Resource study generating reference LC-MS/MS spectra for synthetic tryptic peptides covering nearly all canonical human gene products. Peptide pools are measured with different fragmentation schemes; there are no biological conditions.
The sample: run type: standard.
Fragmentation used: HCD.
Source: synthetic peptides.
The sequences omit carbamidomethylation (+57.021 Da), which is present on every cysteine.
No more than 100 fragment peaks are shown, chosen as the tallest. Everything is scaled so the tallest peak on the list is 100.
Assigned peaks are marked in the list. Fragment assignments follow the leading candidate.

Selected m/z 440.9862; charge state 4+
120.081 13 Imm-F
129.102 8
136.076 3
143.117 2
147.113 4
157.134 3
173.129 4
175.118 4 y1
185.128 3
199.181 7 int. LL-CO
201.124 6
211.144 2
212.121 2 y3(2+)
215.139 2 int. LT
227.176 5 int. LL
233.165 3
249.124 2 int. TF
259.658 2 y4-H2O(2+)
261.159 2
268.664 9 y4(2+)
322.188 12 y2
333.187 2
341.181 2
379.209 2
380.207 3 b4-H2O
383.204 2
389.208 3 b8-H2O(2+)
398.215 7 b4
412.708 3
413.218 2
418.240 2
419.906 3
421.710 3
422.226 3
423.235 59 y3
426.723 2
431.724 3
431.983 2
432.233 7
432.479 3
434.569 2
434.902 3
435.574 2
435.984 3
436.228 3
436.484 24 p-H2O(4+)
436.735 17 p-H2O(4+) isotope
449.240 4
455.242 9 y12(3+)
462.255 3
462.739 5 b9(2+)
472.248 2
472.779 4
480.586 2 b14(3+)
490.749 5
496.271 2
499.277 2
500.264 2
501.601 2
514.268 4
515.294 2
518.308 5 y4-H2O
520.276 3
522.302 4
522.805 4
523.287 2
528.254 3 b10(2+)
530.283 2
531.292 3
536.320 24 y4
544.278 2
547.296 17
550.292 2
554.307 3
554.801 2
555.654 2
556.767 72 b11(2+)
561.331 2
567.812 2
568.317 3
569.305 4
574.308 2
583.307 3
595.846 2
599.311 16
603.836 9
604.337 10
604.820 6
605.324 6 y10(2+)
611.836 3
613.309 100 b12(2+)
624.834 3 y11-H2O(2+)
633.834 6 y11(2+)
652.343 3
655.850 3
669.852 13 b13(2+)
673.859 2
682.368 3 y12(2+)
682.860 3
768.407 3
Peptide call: RPGSPGSREMGLLTFR, 99%
Modified residues: none
Chemical formula: C75H125N25O22S
Mass error: +0.3 ppm
Intensity explained: 63%
Precursor neutral mass: 1759.916 Da
Stretches of unproven order: R1-S4, S7-E9